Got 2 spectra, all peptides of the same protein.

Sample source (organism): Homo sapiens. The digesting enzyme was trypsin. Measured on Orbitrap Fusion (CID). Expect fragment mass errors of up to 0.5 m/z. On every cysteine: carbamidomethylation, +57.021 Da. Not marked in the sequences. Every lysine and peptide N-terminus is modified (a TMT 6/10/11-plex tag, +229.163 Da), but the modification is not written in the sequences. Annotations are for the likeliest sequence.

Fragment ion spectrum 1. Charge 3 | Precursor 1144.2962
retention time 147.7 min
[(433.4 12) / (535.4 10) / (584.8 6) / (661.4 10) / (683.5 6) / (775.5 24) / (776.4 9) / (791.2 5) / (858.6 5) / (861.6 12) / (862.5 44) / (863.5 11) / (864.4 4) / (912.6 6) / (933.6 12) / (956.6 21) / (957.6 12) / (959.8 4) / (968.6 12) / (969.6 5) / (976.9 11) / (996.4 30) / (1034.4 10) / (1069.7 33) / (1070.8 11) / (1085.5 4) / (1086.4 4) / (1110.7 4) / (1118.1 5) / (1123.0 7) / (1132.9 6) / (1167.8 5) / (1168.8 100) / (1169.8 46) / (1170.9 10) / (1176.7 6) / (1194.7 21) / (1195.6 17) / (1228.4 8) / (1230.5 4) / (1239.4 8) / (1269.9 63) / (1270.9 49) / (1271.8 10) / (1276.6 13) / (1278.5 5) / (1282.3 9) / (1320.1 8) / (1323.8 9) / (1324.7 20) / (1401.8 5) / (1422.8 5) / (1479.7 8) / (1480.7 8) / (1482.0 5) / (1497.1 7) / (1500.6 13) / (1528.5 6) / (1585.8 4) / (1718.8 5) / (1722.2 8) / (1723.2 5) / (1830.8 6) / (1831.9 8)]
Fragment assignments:
433.4: y2
661.4: y4
775.5: y5
862.5: y6
933.6: y7
1034.4: y8
1194.7: y9
1323.8: y10
1422.8: y11
1479.7: y12
968.6: y16^2
956.6: b7
1069.7: b8
535.4: b8^2
1168.8: b9
1269.9: b10
1722.2: b14
861.6: b14^2
976.9: b16^2
1528.5: b27^2
1176.7: y9-H2O
996.4: b17-H2O^2
776.4: y5 iso1
863.5: y6 iso1
957.6: b7 iso1
1070.8: b8 iso1
1169.8: b9 iso1
1195.6: y9 iso1
1270.9: b10 iso1
1480.7: y12 iso1
1723.2: b14 iso1
Candidate: VLSTLNVLVTPELLETGVECTASNDLGK
ID confidence: 99%

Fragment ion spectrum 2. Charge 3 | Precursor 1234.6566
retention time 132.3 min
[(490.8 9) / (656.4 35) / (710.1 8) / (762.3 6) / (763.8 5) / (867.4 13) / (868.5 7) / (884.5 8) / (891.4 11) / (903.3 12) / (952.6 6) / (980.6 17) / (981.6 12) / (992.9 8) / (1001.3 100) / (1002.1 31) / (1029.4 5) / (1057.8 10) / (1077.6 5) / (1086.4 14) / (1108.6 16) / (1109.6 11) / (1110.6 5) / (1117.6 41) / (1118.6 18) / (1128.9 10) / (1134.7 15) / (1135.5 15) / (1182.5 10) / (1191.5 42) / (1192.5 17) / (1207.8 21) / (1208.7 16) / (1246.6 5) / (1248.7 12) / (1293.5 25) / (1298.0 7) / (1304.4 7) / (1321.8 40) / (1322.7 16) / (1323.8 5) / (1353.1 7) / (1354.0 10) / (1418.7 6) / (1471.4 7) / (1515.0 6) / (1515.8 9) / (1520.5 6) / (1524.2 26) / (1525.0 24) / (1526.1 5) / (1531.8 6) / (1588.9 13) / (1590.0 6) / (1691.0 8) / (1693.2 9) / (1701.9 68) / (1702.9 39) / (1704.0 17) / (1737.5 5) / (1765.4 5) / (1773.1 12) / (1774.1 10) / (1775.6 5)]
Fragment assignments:
762.3: y7
891.4: y8
1117.6: y10
1246.6: y11
1691.0: y13
1001.3: y16^2
1057.8: y17^2
1086.4: y18^2
1191.5: y20^2
1298.0: y22^2
1524.2: y26^2
656.4: b4
867.4: b6
980.6: b7
490.8: b7^2
1108.6: b8
1207.8: b9
1321.8: b10
1531.8: b12
1588.9: b13
1701.9: b14
1293.5: b20^2
1520.5: b24^2
868.5: b6 iso1
981.6: b7 iso1
1109.6: b8 iso1
1118.6: y10 iso1
1208.7: b9 iso1
1322.7: b10 iso1
1590.0: b13 iso1
1702.9: b14 iso1
Candidate: APEEPNIQVNPLGIPVNSKEPEEVATCVGR
ID confidence: 99%

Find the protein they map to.
Cell surface glycoprotein MUC18 (MCAM, P43121).

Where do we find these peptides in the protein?
APEEPNIQVNPLGIPVNSKEPEEVATCVGR (135-164), VLSTLNVLVTPELLETGVECTASNDLGK (480-507).

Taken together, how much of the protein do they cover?
58 of 646 residues (9%).